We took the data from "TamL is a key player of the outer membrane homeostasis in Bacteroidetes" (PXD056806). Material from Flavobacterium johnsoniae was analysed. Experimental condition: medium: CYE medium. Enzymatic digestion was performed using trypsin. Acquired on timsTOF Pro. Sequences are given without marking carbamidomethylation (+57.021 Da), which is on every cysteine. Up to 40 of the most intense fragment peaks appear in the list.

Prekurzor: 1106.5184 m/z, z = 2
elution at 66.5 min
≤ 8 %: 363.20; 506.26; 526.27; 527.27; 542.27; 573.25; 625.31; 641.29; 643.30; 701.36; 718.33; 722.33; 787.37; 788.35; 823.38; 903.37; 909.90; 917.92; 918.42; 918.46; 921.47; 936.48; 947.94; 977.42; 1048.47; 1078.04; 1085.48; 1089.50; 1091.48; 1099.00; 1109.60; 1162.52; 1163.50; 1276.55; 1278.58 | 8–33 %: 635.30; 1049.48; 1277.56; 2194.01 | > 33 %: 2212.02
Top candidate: YTIQESTINNPYFDYTSR
Probability correct: 99%
PTMs: none | Mass error: +4.6 ppm | Bonds covered: 12 of 17 | Measured neutral mass: 2211.022 Da
Annotated peaks:
y3: 363.20
y4: 526.27
y5: 641.29
y6: 788.35
y8: 1048.47
y9: 1162.52
y10: 1276.55
y15(2+): 917.92
b4: 506.26
b5: 635.30
b6: 722.33
b7: 823.38
b8: 936.48
y9-NH3(2+): 573.25
b8-H2O: 918.46
prec: 2212.02
y15(2+) M+1: 918.42
y10 M+1: 1277.56